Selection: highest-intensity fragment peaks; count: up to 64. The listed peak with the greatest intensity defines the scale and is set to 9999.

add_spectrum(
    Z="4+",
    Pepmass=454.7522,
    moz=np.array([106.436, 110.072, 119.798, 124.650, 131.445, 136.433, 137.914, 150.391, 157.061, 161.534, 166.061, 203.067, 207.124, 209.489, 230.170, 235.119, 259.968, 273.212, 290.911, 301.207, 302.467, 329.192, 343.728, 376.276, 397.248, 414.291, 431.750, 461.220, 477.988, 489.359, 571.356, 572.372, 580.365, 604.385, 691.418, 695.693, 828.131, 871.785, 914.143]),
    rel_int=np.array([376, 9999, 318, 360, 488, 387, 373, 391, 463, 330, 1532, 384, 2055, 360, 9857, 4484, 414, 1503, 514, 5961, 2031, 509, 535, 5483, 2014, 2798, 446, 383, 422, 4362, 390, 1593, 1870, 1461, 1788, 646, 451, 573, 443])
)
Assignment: [+229.1629]-ALPRGS[+79.9663]PHSDLK[+229.1629] - 99%
Modifications: a TMT 6/10/11-plex tag on the N-terminus, phosphorylation on S6 and a TMT 6/10/11-plex tag on K12
Molecular formula: C71[13C]8H133N20[15N]2O24P
Precursor error: -0.7 ppm
Matched intensity: 76%
Cleavages seen: 6 of 11
Source protein: Nuclear receptor corepressor 1 (NCOR1, O75376)
Location: 1276-1287
Neutral mass: 1814.980 Da
Residues whose order the peaks leave open: P3-H8
Ions assigned: 110.072 imm. H; 203.067 internal SD; 207.124 internal PH-CO; 230.170 whole tag; 235.119 internal PH; 273.212 a1; 301.207 b1; 376.276 y1; 397.248 b6-H3PO4++; 414.291 b2; 489.359 y2; 604.385 y3; 691.418 y4

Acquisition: Taxonomy: Homo sapiens. Conditions of this sample: strain: MCF-7; material: cells; mixed conditions: estrogen; estrogen plus rapamycin. Acquisition instrument: Q Exactive.